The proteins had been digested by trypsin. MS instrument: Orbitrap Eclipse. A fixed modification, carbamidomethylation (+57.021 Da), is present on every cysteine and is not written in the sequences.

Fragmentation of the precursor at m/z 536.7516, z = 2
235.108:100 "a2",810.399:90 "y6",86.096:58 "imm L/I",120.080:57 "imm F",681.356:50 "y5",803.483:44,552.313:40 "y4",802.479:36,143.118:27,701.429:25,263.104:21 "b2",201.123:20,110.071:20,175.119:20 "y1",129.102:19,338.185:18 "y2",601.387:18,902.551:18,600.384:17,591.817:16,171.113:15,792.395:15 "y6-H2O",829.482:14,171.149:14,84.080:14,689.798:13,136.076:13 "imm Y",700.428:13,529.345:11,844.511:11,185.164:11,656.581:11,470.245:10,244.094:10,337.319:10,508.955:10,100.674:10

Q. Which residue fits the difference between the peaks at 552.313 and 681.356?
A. Here the gap is 129.043, a match for glutamate (E) with its residue mass of 129.043.

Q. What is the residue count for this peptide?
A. Peptide length = 8 residues.

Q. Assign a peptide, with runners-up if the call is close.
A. DFEETLYR
Probability: 99%

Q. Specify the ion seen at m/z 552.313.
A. The ion observed at m/z 552.313 is y4. It represents the last 4 residues (TLYR), charge 1+.

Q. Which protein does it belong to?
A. serine--tRNA ligase (TGME49_251690, A0A125YTP8), residues 224 to 231.

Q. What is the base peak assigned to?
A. The signal at m/z 235.108 is annotated a2: the first 2 residues (DF), charge 1+, minus CO.

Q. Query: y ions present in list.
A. y1, y2, y4, y5 and y6.